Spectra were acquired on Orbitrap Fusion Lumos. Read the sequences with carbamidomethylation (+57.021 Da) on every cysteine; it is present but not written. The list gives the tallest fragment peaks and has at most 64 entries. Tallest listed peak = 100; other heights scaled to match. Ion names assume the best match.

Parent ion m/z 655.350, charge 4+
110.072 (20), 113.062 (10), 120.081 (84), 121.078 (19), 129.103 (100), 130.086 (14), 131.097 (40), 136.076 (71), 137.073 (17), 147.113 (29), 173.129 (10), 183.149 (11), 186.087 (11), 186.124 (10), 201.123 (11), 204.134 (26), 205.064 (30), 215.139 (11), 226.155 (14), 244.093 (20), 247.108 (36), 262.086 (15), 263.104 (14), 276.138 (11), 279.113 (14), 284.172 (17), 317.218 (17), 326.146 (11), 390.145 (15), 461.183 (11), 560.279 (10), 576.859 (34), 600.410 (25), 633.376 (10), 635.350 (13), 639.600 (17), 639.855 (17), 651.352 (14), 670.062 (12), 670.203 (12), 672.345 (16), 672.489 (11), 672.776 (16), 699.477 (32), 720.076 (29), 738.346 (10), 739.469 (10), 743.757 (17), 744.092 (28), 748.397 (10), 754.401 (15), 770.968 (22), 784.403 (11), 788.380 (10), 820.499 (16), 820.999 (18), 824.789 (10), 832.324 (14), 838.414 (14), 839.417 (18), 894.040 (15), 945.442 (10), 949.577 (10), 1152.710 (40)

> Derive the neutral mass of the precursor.
2617.371 Da; that is (m/z − 1.00728) times 4.

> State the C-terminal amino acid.
Lysine, written K.

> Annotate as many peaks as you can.
- 147.11: y1
- 204.13: y2
- 317.22: y3
- 600.41: y6
- 699.48: y7
- 1152.71: y11
- 576.86: y11++
- 770.97: y14++
- 820.50: y15++
- 894.04: y16++
- 720.08: y20+++
- 743.76: y21+++
- 205.06: b2
- 262.09: b3
- 390.15: b4
- 461.18: b5
- 832.32: b9
- 129.10: y1-H2O
- 130.09: y1-NH3
- 186.12: y2-H2O
- 326.15: b4-CH4SO
- 186.09: internal GQ
- 244.09: internal DQ
- 247.11: internal VM[+15.9949]
- 276.14: internal QF
- 120.08: F immonium
- 744.09: y21+++ isotope
- 821.00: y15++ isotope

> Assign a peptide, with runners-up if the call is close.
M[+15.9949]GGQAGADQFVM[+15.9949]KIPNNKVGLIIGK
Match confidence: confident, 99%

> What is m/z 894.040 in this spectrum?
m/z 894.040 represents y16++, namely the last 16 residues (FVMKIPNNKVGLIIGK), charge 2+.